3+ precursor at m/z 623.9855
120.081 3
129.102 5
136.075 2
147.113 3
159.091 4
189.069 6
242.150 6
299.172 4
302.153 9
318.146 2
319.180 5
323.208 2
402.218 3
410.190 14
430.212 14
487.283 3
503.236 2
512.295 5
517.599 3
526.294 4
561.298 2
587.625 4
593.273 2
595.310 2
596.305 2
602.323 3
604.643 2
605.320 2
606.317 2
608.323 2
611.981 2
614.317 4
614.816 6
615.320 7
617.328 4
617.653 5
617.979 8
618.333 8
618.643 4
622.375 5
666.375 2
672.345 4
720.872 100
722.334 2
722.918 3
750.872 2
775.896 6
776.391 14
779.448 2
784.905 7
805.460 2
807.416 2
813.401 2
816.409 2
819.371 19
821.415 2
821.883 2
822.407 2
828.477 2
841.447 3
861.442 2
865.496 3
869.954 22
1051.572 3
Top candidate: MGLQPPKLWPESETEK
Confidence: 99%
Formula: C84H132N20O26S; Precursor mass error: +0.2 ppm; Measured neutral mass: 1868.935 Da
Marked peaks:
y1-H2O 129.102
y1 147.113
immonium W 159.091
b2 189.069
internal LQ 242.150
internal GLQ 299.172
b3 302.153
internal PPK 323.208
a4 402.218
y7++ 410.190
b4 430.212
b9++ 526.294
y14+++ 561.298
y5 593.273
y10-H2O++ 614.816
y10-H2O++ 13C 615.320
p-H2O+++ 617.979
internal PPKLW 622.375
y11++ 672.345
y12++ 720.872
y13-H2O++ 775.896
y13-NH3++ 776.391
y13++ 784.905
y7 819.371
y14++ 841.447
y15-NH3++ 861.442
b8 865.496
y15++ 869.954
b9 1051.572

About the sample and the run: MS2 fragmentation method: HCD. Material: synthetic peptides.